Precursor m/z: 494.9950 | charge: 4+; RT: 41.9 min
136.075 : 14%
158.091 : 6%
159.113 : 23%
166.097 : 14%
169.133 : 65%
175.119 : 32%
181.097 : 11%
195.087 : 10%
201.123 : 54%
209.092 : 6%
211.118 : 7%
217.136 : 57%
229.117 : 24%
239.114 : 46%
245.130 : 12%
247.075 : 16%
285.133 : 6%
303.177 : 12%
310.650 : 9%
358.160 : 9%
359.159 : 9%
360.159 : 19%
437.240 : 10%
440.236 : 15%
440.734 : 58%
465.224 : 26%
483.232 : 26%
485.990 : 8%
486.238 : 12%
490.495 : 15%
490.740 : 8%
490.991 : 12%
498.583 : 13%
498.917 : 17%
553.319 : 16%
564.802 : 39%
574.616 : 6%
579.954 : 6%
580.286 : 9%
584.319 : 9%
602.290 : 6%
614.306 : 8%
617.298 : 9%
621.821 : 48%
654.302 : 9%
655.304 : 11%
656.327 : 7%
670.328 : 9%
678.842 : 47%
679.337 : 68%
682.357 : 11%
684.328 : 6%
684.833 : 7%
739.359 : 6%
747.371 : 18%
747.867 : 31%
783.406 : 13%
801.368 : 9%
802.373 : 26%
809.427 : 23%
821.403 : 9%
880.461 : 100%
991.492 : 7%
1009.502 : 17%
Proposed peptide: HTPFHN[+0.9840]NYRPQFYVR
Probability correct: 75%
Other possibilities: HTPFHNNYRPQFYVR selected as M+1, probability 15%; HTPFHNN[+0.9840]YRPQFYVR, probability 10%
Identified fragments for the leading candidate: y10²⁺ = 679.337, y9²⁺ = 621.821, b2 = 239.114, y8²⁺ = 564.802, y1 = 175.119, y11²⁺ = 747.867, b4 = 483.232, b11³⁺ = 465.224, y6 = 809.427, y11³⁺ = 498.917, prec-H2O⁴⁺ = 490.495, imm. Y = 136.075, prec-NH3⁴⁺ 13C = 490.991, b6-H2O²⁺ = 359.159, y13³⁺ = 580.286, b5²⁺ = 310.650, y12²⁺ = 821.403, y4 = 584.319, prec-NH3⁴⁺ = 490.740, a2 = 211.118, y11-NH3²⁺ = 739.359, b5-H2O = 602.290, y1-NH3 = 158.091

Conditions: Taxonomy: Maribacter sp. MAR_2009_72. Cells pelleted, bead-beating lysis, short SDS-PAGE run, in-gel trypsin digestion, C18 desalting; EASY-nLC 1200 with self-packed C18 column, 85 min gradient, Q Exactive HF data-dependent top 15 acquisition, label-free quantification. Conditions of this sample: strain: MAR_2009_72 (DSM 29384); material: cells; medium: HaHa_100V with 0.3 g/L casamino acids; treatment: galactose; dose: 2 g/L; time: harvest at OD600 0.25. Digestion: trypsin. Precursors were fragmented using HCD; instrument: Q Exactive HF.